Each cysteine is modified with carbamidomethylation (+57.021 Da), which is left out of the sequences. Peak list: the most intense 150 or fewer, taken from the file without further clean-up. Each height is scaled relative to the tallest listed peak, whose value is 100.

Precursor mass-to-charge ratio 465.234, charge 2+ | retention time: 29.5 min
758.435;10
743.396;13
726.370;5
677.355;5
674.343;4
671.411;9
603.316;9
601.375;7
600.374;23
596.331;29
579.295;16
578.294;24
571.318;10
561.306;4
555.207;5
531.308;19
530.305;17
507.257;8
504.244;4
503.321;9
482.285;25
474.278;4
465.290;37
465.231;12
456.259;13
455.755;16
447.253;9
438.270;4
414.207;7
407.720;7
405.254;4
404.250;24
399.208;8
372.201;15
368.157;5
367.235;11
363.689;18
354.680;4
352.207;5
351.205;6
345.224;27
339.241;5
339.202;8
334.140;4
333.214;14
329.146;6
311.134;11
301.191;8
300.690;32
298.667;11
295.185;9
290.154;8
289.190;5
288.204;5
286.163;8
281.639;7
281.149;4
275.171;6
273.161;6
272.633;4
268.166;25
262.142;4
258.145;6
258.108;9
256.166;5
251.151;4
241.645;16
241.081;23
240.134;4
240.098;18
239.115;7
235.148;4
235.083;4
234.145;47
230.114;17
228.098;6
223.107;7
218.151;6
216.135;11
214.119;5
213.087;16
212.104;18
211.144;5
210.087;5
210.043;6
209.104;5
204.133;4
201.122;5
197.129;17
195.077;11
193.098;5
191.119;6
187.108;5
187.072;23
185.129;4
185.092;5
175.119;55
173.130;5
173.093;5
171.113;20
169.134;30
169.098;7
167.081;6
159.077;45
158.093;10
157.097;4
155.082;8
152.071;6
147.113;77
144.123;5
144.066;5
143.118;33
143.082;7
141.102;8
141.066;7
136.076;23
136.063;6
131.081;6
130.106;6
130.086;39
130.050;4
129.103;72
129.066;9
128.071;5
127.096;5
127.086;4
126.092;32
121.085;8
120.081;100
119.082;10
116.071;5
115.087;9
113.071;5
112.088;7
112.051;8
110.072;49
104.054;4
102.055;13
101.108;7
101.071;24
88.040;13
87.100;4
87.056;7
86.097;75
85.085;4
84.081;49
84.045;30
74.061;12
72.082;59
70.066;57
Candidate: DAFNHGIR
Assignment confidence: 99%
PTMs: none; Theoretical neutral mass: 928.4515 Da; Explained intensity: 28%; Backbone bonds with an ion: 7 of 7; Taxon: Caenorhabditis elegans
Interpreted peaks: 86.097 -> immonium L/I; 87.056 -> immonium N; 87.100 -> immonium L/I isotope; 88.040 -> a1; 110.072 -> immonium H; 112.088 -> immonium R-NH3; 120.081 -> immonium F; 121.085 -> immonium F isotope; 158.093 -> y1-NH3; 159.077 -> a2; 175.119 -> y1; 187.072 -> b2; 241.645 -> y4²⁺; 288.204 -> y2; 290.154 -> y5-NH3²⁺; 298.667 -> y5²⁺; 334.140 -> b3; 345.224 -> y3; 363.689 -> y6-NH3²⁺; 372.201 -> y6²⁺; 399.208 -> y7-NH3²⁺; 407.720 -> y7²⁺; 465.231 -> precursor²⁺; 482.285 -> y4; 596.331 -> y5; 726.370 -> y6-NH3; 743.396 -> y6

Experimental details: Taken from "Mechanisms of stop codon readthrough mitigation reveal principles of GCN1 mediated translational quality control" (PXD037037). Species in the dataset: Caenorhabditis elegans and Homo sapiens. The digesting enzyme was trypsin. For these measurements the instrument was Q Exactive HF and fragmentation was done by HCD.